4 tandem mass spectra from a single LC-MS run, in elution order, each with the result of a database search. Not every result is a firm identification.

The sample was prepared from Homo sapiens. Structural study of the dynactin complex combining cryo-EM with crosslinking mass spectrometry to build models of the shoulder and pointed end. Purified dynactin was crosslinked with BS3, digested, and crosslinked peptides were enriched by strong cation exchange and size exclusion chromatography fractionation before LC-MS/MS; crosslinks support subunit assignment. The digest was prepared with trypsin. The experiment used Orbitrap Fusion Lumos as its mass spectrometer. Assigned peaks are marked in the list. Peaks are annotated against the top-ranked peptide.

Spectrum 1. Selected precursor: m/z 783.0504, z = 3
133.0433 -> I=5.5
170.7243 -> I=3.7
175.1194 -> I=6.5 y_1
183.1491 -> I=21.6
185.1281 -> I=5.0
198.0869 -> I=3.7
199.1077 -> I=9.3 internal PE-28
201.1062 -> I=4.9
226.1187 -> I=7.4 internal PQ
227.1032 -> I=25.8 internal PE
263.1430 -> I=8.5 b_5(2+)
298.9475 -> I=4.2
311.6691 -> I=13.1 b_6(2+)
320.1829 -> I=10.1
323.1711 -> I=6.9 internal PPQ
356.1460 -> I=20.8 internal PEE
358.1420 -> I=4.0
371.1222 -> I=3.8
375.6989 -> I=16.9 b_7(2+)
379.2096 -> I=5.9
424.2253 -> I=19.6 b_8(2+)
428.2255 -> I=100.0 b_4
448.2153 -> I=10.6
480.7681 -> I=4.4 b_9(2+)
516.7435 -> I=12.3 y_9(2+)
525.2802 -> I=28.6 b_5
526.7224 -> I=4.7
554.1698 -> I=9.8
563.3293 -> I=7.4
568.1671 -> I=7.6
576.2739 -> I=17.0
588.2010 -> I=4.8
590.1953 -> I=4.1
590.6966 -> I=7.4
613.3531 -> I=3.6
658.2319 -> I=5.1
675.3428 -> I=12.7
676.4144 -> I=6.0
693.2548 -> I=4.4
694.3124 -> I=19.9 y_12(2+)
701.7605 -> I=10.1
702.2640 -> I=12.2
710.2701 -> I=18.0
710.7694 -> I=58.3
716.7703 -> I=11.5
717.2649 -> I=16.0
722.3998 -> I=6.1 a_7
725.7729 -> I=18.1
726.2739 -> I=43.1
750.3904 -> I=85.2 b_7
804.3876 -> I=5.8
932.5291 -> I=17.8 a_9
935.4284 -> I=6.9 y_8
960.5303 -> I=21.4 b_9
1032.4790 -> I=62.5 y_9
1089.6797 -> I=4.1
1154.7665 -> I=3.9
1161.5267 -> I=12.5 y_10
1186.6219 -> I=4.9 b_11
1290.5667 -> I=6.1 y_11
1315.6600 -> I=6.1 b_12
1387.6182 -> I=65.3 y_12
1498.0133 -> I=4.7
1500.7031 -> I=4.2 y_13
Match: RVGDPPQPLPEEPM(+15.99)EVQGAER
Estimated confidence: 99%
Molecular formula: C99H159N29O35S | Backbone bonds with an ion: 11 of 20

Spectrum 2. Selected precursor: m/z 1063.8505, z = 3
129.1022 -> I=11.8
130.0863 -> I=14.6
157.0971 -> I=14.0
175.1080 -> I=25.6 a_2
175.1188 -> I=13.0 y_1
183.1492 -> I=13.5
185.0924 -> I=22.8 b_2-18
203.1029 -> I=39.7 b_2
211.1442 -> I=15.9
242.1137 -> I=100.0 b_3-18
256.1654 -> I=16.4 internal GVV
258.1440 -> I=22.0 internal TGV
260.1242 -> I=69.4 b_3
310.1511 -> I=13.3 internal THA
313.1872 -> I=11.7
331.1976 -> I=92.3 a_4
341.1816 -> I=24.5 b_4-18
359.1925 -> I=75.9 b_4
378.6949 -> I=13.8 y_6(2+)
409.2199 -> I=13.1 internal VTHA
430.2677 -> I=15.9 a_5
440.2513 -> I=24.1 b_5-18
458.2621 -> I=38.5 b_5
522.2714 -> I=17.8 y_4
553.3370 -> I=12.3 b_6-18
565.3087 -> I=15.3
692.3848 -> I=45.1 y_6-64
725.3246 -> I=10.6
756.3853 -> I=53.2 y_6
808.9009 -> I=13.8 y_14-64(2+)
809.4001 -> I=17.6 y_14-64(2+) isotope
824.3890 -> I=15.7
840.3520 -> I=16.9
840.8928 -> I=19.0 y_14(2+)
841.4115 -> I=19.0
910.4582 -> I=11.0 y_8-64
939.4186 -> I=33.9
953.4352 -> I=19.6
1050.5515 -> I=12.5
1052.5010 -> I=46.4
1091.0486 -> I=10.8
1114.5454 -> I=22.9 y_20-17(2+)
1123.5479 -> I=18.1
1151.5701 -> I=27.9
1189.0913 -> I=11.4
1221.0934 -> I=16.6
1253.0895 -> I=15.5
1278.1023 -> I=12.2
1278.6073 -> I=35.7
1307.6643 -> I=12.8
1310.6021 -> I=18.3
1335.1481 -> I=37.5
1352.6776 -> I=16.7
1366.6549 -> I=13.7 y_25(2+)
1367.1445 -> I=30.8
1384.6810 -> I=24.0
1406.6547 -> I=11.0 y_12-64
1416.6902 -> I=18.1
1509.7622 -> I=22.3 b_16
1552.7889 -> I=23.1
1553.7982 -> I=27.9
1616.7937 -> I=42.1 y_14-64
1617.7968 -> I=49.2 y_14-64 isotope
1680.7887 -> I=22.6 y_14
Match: TTGVVLDSGDGVTHAVPIYEGFAM(+15.99)PHSIM(+15.99)R
Estimated confidence: 90%
Molecular formula: C139H217N37O45S2 | Backbone bonds with an ion: 8 of 29

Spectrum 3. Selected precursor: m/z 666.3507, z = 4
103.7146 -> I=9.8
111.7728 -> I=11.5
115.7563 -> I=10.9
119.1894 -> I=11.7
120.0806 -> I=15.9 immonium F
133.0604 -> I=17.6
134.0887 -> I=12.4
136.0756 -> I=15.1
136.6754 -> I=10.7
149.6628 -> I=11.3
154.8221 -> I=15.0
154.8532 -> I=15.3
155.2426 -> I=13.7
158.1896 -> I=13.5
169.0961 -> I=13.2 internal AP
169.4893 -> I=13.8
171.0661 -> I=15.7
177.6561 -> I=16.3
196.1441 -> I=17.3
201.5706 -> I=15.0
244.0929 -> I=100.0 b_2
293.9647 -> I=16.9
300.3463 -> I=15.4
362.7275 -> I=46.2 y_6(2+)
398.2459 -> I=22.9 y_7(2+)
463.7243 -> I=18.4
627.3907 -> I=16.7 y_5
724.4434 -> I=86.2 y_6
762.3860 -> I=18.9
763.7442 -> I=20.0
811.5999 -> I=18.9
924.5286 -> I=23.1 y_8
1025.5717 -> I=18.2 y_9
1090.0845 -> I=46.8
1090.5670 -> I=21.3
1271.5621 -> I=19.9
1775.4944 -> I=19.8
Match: DQLQTFSEEHPVLLTEAPLNPRK
Estimated confidence: 90%
Molecular formula: C118H188N32O38 | Backbone bonds with an ion: 6 of 22

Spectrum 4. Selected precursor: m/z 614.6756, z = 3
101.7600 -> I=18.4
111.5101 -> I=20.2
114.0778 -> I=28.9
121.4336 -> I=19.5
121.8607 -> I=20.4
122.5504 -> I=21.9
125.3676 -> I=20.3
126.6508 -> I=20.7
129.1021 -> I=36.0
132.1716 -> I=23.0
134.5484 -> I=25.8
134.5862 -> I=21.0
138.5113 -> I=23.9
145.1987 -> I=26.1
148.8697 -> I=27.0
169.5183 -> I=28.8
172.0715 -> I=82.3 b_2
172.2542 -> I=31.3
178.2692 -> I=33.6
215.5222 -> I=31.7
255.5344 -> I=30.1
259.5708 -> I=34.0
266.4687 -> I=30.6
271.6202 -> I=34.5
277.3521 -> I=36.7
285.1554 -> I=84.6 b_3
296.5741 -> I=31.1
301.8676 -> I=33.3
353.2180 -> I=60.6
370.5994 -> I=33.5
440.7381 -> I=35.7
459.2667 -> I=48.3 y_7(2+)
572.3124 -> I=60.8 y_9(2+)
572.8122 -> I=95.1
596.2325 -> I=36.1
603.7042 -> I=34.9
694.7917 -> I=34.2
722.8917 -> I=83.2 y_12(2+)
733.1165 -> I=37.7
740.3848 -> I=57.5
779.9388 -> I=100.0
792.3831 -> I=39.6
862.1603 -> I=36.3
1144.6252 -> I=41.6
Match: GNIIISTPEKWDILSR
Estimated confidence: 65%